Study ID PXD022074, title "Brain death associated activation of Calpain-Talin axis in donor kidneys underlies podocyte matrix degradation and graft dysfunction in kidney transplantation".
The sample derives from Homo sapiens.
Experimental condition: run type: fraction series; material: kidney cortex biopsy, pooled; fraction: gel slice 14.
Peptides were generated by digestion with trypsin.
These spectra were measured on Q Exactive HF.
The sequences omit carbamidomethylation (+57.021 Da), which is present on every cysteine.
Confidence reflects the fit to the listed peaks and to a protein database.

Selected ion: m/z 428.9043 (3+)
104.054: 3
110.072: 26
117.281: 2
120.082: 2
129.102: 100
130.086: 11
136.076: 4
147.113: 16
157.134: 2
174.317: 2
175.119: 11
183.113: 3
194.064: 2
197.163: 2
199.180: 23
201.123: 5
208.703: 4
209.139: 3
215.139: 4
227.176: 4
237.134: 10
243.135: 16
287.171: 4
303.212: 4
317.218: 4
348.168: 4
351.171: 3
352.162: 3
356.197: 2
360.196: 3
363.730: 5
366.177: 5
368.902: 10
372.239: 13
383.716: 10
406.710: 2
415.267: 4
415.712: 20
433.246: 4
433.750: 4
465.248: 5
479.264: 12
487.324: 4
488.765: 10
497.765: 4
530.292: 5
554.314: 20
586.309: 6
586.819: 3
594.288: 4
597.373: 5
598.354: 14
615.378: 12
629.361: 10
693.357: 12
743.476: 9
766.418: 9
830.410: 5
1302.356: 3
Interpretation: ILEVHVDKGM(+15.99)K (99%)
Modifications: oxidation on M10 | Formula: C56H97N15O17S | Explained intensity: 65% | Bonds covered: 9 of 10 | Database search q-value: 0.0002 | Source protein: DnaJ homolog subfamily A member 2 (DNAJA2, O60884) | Residues: 216-226 | Species: Homo sapiens | Residues the ladder does not order: G9-M10
Labelled peaks: y1-H2O at 129.102 | immonium H at 110.072 | a2 at 199.180 | y7++ at 415.712 | y10-CH4SO++ at 554.314 | y1 at 147.113 | y6 at 693.357 | y4 at 479.264 | y1-NH3 at 130.086 | y6-CH4SO at 629.361 | y7-CH4SO++ at 383.716 | y7-CH4SO at 766.418 | y10++ at 586.309 | y5-CH4SO at 530.292 | y8++ at 465.248 | internal-EVH at 366.177 | y7 at 830.410 | y5 at 594.288 | y8-CH4SO++ iso1 at 433.750 | y4-CH4SO at 415.267 | y8-CH4SO++ at 433.246 | y3-CH4SO at 287.171 | internal-EVH-H2O at 348.168 | b2 at 227.176 | y3 at 351.171 | immonium M at 104.054 | internal-HVD at 352.162 | y7-H2O++ at 406.710